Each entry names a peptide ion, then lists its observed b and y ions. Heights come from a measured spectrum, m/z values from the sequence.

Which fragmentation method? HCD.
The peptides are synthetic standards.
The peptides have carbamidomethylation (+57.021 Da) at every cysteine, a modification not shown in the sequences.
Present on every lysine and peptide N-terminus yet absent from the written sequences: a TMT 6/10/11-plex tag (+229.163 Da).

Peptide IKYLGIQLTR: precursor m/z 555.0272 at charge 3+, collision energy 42
	175.119 (73) "y1"
	276.167 (9) "y2"
	343.254 (21) "b1"
	350.760 (26) "b2++"
	389.251 (8) "y3"
	432.291 (34) "b3++"
	488.833 (27) "b4++"
	517.344 (100) "b5++"
	573.886 (48) "b6++"
	630.393 (4) "y5"
	637.915 (53) "b7++"
	660.914 (24) "y9++"
	687.415 (30) "y6"
	694.458 (4) "b8++"
	700.512 (3) "b2"
	744.981 (6) "b9++"
	800.499 (13) "y7"
	863.576 (2) "b3"
	963.562 (14) "y8"
	976.660 (1) "b4"
	1033.681 (5) "b5"
	1146.765 (3) "b6"

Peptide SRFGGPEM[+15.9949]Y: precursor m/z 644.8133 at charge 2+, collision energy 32
	182.081 (12) "y1"
	317.202 (2) "b1"
	329.117 (11) "y2"
	339.200 (2) "b4++"
	367.711 (7) "b5++"
	416.237 (11) "b6++"
	473.303 (6) "b2"
	480.759 (100) "b7++"
	554.276 (27) "b8++"
	620.372 (2) "b3"
	677.393 (3) "b4"
	734.415 (6) "b5"
	816.323 (1) "y7"
	960.510 (15) "b7"

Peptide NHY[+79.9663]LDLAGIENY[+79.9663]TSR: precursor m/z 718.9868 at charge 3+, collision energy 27
	175.119 (3) "y1"
	262.151 (3) "y2"
	362.654 (11) "b3++"
	363.199 (4) "y3"
	419.197 (9) "b4++"
	425.161 (5) "y6++"
	476.710 (100) "b5++"
	481.272 (3) "b2"
	481.703 (4) "y7++"
	510.213 (5) "y8++"
	533.252 (63) "b6++"
	545.732 (7) "y9++"
	568.771 (44) "b7++"
	597.281 (59) "b8++"
	602.274 (3) "y10++"
	606.228 (5) "y4"
	653.823 (6) "b9++"
	718.345 (8) "b10++"
	720.271 (17) "y5"
	724.302 (2) "b3"
	775.366 (2) "b11++"
	837.386 (2) "b4"
	849.314 (21) "y6"
	952.413 (8) "b5"
	962.398 (6) "y7"
	1019.419 (35) "y8"
	1065.497 (5) "b6"
	1090.456 (14) "y9"
	1136.534 (4) "b7"
	1193.555 (4) "b8"
	1203.541 (4) "y10"
	1318.568 (2) "y11"

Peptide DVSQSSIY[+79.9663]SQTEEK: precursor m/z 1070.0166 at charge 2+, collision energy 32
	345.197 (100) "b1"
	376.276 (98) "y1"
	444.266 (70) "b2"
	505.318 (61) "y2"
	531.298 (39) "b3"
	634.361 (29) "y3"
	659.356 (56) "b4"
	735.409 (34) "y4"
	746.388 (40) "b5"
	833.420 (29) "b6"
	863.467 (13) "y5"
	946.504 (27) "b7"
	950.499 (34) "y6"
	1189.534 (13) "b8"
	1193.529 (24) "y7"
	1276.566 (5) "b9"
	1306.613 (10) "y8"
	1393.645 (14) "y9"
	1404.625 (5) "b10"
	1480.677 (17) "y10"
	1634.715 (5) "b12"
	1695.768 (8) "y12"
	1763.757 (4) "b13"
	1794.836 (5) "y13"